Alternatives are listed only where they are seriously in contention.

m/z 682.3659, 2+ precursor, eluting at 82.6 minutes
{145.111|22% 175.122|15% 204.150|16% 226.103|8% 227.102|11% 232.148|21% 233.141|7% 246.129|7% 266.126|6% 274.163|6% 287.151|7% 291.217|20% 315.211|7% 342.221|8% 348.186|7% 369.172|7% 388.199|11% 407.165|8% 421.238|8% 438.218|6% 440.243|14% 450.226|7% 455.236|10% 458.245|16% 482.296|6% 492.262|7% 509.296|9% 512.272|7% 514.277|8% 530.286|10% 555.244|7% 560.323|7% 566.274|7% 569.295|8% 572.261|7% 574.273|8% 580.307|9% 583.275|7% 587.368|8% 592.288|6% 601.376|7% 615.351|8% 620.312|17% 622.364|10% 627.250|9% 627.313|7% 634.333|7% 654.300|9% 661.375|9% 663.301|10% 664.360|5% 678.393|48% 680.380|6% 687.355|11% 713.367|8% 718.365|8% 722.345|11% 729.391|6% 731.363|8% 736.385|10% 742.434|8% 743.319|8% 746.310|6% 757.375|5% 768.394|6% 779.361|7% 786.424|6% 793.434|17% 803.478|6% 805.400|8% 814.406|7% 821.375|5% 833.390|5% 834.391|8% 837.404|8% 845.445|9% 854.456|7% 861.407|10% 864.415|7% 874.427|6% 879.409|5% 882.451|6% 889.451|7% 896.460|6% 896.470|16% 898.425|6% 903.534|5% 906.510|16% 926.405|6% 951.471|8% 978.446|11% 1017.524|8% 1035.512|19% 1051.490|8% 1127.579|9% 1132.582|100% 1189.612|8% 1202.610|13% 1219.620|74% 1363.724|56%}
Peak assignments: 175.122 [y1]; 678.393 [y5]; 793.434 [y6]; 906.510 [y7]; 1132.582 [y9]; 458.245 [b3]; 814.406 [b6]; 1189.612 [b9]; 661.375 [y5-NH3]; 1017.524 [y8-H2O]; 204.150 [a1]; 583.275 [internal PEIDQ]; 145.111 [cleaved tag]
Peptide candidates:
  (itraq4)-SPEIDQYLVR (confident)
Modifications: an iTRAQ 4-plex tag on the N-terminus | Molecular formula: C58[13C]3H98N15[15N]O19 | Mass error: -6.8 ppm | Cleavages seen: 6 of 9 | Species: Acidithiobacillus ferrooxidans | Measured neutral mass: 1362.717 Da | Order taken from the database: P2-E3, Y7-V9

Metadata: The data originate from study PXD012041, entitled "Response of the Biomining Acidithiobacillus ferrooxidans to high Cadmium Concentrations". Origin (species): Acidithiobacillus ferrooxidans ATCC 53993. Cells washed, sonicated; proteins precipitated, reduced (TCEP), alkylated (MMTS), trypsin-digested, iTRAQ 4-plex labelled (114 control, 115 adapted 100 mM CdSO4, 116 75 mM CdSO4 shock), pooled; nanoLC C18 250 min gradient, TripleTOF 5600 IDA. Experimental condition: strain: ATCC 53993; material: cells; itraq mix: control (114), adapted to 100 mM CdSO4 (115), 60 min shock in 75 mM CdSO4 (116). Proteolysis: trypsin. Data acquired on TripleTOF 5600.